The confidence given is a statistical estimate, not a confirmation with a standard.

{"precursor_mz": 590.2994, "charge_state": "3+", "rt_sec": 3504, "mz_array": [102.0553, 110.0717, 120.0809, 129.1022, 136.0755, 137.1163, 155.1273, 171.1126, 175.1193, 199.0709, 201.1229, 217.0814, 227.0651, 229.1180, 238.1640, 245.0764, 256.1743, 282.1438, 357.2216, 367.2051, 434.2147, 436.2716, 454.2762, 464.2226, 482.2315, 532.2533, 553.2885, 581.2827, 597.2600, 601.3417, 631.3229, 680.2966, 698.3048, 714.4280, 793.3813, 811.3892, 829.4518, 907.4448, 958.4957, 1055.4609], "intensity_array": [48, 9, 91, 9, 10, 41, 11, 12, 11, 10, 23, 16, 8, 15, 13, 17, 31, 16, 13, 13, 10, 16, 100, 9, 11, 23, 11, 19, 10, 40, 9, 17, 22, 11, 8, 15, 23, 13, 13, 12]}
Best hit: DEK(+8.01)TDTLEDLFPTTK(+8.01) [99%]
Chemical formula: C64[13C]12H121N13[15N]4O30
Calculated mass: 1767.8749 Da
Explained intensity: 78%
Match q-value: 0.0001
Precursor neutral mass: 1767.876 Da
Fragment matches:
155.1273: y1
256.1743: y2
357.2216: y3
454.2762: y4
601.3417: y5
714.4280: y6
829.4518: y7
958.4957: y8
245.0764: b2
482.2315: b4
597.2600: b5
698.3048: b6
811.3892: b7
1055.4609: b9
137.1163: y1-H2O
238.1640: y2-H2O
227.0651: b2-H2O
464.2226: b4-H2O
680.2966: b6-H2O
793.3813: b7-H2O
217.0814: a2
201.1229: internal-DL-CO
229.1180: internal-DL
367.2051: internal-EK(+8.01)T
102.0553: Imm-E
120.0809: Imm-F

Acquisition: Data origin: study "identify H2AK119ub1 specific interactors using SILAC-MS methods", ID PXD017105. Sample organism: Homo sapiens. Conditions of this sample: strain: HEK293T; material: nuclear extract pull-down; extract: mononucleosome pull-down, in-gel digest; bait: H2AK119ub1 mononucleosome and unmodified H2A mononucleosome mixed. Protease used: trypsin. Instrument: Q Exactive (fragmentation by HCD).